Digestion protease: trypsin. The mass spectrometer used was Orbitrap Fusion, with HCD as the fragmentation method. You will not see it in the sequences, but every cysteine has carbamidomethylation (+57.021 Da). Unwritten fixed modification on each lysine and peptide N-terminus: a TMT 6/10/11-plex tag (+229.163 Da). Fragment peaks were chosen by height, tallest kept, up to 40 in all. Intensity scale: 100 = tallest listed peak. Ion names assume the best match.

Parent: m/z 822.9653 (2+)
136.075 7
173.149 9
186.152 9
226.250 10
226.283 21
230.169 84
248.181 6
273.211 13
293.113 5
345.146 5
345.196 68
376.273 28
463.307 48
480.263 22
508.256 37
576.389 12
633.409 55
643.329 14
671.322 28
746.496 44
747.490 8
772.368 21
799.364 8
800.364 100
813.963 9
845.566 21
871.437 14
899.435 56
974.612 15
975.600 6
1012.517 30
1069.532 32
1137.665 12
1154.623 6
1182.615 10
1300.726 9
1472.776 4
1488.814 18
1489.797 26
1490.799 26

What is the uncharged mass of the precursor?
1643.916 Da [(m/z − 1.00728) × 2].

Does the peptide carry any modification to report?
Yes, the following: deamidation on N1.

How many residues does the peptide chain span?
Peptide length = 10 residues.

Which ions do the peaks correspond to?
136.075 (Imm-Y); 230.169 (tag ion); 293.113 (int(YE)); 345.196 (b1); 376.273 (y1); 480.263 (a2); 508.256 (b2); 576.389 (y3); 633.409 (y4); 643.329 (a3); 671.322 (b3); 746.496 (y5); 772.368 (a4); 800.364 (b4); 813.963 (p-H2O++); 845.566 (y6); 871.437 (a5); 899.435 (b5); 974.612 (y7); 1012.517 (b6); 1069.532 (b7); 1137.665 (y8); 1300.726 (y9)

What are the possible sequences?
1. N(deam)YYEVLGVTK - firm